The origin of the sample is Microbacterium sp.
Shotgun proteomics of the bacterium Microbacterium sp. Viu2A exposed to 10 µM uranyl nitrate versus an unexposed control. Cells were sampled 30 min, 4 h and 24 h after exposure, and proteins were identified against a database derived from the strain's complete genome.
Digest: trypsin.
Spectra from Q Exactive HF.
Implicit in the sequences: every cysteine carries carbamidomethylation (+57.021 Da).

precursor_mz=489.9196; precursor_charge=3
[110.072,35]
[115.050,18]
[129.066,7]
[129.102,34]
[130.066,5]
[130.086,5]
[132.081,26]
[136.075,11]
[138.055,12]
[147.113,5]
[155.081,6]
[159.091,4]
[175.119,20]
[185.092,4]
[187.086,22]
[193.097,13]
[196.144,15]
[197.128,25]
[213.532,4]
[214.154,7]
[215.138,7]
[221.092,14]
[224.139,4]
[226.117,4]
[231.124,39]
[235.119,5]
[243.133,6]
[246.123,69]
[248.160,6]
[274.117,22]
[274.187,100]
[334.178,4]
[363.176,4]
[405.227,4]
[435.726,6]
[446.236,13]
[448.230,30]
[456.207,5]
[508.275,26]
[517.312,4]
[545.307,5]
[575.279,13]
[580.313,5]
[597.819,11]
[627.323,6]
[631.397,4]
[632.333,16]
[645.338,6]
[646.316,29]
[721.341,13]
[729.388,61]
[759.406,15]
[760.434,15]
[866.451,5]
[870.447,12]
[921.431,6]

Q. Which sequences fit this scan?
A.
* SWAEKHPSVGDVR: good, 90%

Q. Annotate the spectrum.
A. 110.072 -> imm H | 159.091 -> imm W | 175.119 -> y1+ | 185.092 -> internal PS | 235.119 -> internal HP | 246.123 -> a2+ | 274.117 -> b2+ | 274.187 -> y2+ | 446.236 -> y4+ | 456.207 -> internal PSVGD | 545.307 -> y5+ | 597.819 -> y11++ | 632.333 -> y6+ | 721.341 -> b6-H2O+ | 729.388 -> y7+ | 866.451 -> y8+

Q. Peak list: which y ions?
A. y1, y2, y4, y5, y6, y7, y8 and y11.